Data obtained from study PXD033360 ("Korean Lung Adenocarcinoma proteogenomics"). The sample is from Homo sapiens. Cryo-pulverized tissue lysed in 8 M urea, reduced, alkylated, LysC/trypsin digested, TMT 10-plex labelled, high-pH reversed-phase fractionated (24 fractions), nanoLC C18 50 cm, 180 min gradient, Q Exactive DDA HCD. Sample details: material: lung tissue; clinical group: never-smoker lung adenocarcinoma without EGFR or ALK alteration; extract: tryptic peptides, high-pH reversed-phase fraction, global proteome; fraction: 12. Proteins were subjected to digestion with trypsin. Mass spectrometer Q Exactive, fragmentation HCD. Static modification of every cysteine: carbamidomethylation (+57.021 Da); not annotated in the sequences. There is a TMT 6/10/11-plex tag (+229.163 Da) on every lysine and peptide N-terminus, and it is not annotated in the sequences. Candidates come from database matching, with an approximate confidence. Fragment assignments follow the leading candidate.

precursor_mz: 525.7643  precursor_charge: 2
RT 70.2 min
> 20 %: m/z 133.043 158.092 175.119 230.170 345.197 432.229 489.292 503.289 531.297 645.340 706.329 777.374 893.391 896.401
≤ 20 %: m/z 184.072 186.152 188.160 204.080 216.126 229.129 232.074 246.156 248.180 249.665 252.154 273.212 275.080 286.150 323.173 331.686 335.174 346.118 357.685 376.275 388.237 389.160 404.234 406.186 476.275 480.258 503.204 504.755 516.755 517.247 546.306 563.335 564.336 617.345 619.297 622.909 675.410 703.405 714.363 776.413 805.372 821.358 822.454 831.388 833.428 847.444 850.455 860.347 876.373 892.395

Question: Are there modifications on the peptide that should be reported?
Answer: No, none to report.

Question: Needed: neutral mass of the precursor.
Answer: The m/z less the proton mass (1.00728), all multiplied by 2, is 1049.514 Da.

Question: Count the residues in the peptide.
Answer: 7 amino acid residues.

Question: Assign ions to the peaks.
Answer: y1 +R = 175.119 | y2 +A = 246.156 | y3 +C = 406.186 | y5 +VN = 619.297 | y6 +S = 706.329 | b1 +D = 345.197 | b2 +S = 432.229 | b3 +V = 531.297 | b4 +N = 645.340 | b5 +C = 805.372 | y1-NH3 = 158.092 | y2-NH3 = 229.129 | y3-NH3 = 389.160 | y4-NH3 = 503.204 | a2 = 404.234 | a4 = 617.345 | a5 = 777.374 | parent-H2O++ = 516.755 | parent-NH3++ = 517.247 | int(CA-CO) = 204.080 | int(CA) = 232.074 | int(NC) = 275.080 | int(NCA) = 346.118 | Imm-C(cam) = 133.043 | whole tag = 230.170

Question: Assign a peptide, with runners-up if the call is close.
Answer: DSVNCAR
Certainty: near certain, 99%

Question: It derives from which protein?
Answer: Ubiquitin carboxyl-terminal hydrolase 9X (USP9X, Q93008), residues 838 to 844.

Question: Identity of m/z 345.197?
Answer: The signal at m/z 345.197 corresponds to b1, namely the first residue (D), charge 1+.

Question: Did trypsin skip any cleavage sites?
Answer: No, none.

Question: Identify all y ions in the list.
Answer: y1, y2, y3, y5 and y6.